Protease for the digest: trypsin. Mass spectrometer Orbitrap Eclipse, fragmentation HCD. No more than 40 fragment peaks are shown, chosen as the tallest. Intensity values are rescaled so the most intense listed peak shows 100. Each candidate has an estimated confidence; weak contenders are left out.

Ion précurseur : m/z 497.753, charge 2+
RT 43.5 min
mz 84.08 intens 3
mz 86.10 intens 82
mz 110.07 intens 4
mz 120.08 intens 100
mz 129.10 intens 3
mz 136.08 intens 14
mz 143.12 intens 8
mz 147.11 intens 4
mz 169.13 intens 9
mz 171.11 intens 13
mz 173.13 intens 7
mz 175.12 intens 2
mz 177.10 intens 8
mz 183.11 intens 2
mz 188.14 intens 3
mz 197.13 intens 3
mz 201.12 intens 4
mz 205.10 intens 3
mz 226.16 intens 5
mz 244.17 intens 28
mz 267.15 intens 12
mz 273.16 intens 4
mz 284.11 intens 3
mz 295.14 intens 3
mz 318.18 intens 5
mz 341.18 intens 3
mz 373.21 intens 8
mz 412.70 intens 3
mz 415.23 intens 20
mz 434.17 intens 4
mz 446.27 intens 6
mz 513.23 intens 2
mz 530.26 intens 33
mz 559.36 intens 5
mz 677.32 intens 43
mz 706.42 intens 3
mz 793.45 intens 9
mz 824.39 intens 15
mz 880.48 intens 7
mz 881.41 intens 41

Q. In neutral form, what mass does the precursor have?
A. Subtract 1.00728 from the m/z and multiply the result by 2: 993.491 Da.

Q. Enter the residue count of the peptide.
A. 9 residues long.

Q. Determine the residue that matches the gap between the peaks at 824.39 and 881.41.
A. A gap of 57.02 fits glycine (G), residue mass 57.02.

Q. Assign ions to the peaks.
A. y1 147.11, y2 244.17, y4 415.23, y5 530.26, y6 677.32, y7 824.39, y7^2 412.70, y8 881.41, b2 171.11, b3 318.18, y1-H2O 129.10, y2-H2O 226.16, y3-NH3 341.18, y5-NH3 513.23, a2 143.12, GF-CO internal 177.10, GF internal 205.10, FF-CO internal 267.15, FF internal 295.14, FDGN internal 434.17, imm K-NH3 84.08, imm L/I 86.10, imm F 120.08

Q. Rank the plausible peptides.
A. LGFFDGNPK, 99%
Probable co-eluting peptide: ISSFITAVR (2+, m/z 497.29): y1 175.12, b2 201.12, y4 446.27, y5 559.36, y6 706.42, y7 793.45, y8 880.48